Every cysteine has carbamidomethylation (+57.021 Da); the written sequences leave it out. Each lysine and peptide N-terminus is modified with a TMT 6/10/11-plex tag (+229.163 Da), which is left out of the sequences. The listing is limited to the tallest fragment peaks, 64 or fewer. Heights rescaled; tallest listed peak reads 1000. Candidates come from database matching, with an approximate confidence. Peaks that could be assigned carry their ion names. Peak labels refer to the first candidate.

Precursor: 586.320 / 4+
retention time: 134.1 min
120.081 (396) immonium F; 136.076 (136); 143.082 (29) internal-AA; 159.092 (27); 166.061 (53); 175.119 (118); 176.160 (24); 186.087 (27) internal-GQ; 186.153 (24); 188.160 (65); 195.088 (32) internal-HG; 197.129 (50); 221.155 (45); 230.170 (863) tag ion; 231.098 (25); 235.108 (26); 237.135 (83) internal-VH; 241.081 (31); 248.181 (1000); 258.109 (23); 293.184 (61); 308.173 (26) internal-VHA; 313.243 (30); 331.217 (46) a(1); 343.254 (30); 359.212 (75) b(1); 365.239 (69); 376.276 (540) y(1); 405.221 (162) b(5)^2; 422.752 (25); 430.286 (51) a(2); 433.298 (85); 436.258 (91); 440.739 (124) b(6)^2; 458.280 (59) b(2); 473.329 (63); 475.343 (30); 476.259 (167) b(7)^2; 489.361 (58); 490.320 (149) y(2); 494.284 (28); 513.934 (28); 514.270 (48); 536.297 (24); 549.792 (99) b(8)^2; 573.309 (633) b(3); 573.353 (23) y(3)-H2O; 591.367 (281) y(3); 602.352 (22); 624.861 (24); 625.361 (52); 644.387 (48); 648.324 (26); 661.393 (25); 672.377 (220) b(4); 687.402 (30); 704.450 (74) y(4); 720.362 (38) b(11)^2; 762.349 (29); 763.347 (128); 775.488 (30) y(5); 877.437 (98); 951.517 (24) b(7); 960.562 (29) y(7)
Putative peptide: EVDVHAAFFHGQALTNK
Posterior probability: 99%
Could also be: none in contention
Modifications: only the fixed ones; Elemental formula: C101[13C]8H166N26[15N]2O29; Explained intensity: 60%; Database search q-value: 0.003; Stretches of unproven order: F9-H10

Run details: The sample comes from Homo sapiens. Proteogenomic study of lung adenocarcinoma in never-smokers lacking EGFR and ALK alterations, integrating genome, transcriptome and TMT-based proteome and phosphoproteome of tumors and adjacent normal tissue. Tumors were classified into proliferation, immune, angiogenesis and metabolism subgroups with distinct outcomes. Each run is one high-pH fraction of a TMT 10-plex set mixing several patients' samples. Experimental condition: material: lung tissue; clinical group: never-smoker lung adenocarcinoma without EGFR or ALK alteration; extract: tryptic peptides, high-pH reversed-phase fraction, global proteome; fraction: 1. Proteins were subjected to digestion with trypsin. Recorded with HCD fragmentation (instrument: Q Exactive).